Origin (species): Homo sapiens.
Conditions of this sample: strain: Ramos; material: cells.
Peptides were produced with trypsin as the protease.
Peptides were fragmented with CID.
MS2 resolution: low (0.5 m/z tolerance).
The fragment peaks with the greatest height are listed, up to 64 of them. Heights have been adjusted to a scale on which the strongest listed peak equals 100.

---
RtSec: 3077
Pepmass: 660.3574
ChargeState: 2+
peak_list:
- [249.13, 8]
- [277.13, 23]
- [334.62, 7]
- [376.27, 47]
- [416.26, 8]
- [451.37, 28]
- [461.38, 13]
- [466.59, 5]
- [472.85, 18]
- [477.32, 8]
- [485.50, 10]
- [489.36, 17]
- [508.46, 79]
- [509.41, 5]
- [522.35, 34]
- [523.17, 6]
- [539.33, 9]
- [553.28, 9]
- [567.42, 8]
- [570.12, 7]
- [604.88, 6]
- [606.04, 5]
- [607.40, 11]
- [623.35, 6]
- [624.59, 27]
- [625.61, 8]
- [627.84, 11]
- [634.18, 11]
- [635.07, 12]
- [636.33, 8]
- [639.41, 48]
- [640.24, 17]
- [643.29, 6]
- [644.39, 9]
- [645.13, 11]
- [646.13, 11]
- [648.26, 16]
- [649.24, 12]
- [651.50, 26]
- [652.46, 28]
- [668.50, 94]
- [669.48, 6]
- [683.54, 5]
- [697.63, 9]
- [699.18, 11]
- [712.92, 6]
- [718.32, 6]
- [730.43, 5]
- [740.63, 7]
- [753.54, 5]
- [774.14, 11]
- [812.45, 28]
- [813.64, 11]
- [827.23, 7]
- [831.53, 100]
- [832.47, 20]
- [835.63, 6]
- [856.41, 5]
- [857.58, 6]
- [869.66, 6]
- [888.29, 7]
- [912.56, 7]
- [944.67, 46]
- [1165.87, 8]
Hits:
  FEVLYC[Carbamidomethyl]GK[TMTpro] (very high)
Modified residues: carbamidomethylation on C6 and a TMTpro tag on K8; Calculated mass: 1318.6916 Da; Share of listed intensity explained: 60%; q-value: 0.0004; Protein match: TBC1 domain family member 4 (TBC1D4, O60343); Position in protein: 202-209; Measured neutral mass: 1318.700 Da; Order not fixed by the main ion series: F1-E2
Matched peaks:
451.37	y1
508.46	y2
668.50	y3
831.53	y4
416.26	y4++
944.67	y5
472.85	y5++
522.35	y6++
277.13	b2
376.27	b3
489.36	b4
652.46	b5
812.45	b6
249.13	a2
461.38	a4
651.50	precursor-H2O++
509.41	y2 iso1
669.48	y3 iso1
813.64	b6 iso1
832.47	y4 iso1